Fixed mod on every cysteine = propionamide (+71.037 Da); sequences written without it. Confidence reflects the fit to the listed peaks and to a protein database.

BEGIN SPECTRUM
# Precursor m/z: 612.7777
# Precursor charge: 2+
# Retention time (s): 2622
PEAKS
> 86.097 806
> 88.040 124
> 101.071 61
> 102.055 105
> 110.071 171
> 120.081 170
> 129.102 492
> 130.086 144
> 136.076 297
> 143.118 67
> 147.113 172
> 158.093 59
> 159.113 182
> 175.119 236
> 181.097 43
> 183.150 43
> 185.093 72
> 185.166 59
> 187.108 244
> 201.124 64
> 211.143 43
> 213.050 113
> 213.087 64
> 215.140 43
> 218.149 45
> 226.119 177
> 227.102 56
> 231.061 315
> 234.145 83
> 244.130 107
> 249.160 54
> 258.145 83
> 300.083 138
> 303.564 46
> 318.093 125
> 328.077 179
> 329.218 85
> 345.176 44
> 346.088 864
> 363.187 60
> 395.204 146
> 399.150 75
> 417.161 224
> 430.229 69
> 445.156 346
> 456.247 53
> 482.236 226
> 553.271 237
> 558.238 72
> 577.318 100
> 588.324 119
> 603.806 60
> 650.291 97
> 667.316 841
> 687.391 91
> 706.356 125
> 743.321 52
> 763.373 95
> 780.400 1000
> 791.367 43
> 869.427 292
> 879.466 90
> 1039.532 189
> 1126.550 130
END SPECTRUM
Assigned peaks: 86.097 = imm. L/I, 88.040 = a1, 136.076 = imm. Y, 158.093 = y1-NH3, 175.119 = y1, 213.050 = b2-H2O, 231.061 = b2, 318.093 = a3, 328.077 = b3-H2O, 346.088 = b3, 395.204 = y3, 417.161 = a4, 445.156 = b4, 482.236 = y4, 553.271 = y5, 558.238 = b5, 650.291 = y6-NH3, 667.316 = y6, 743.321 = b7, 763.373 = y7-NH3, 780.400 = y7, 879.466 = y8
First choice: [+27.9949]-SDDVINASGYR, likely, 80%; S[+27.9949]DDVINASGYR, long shot, 5%
These differ only in where the modification sits.
Taxon: Bos taurus
Precursor neutral mass: 1223.541 Da

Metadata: Taxon: Bos taurus. Sample conditions: strain: German Holstein; material: kidney cortex and medulla; medium: total mixed ration, 15% crude protein. Enzyme used for proteolysis: trypsin. What were the spectra measured on? Q Exactive HF.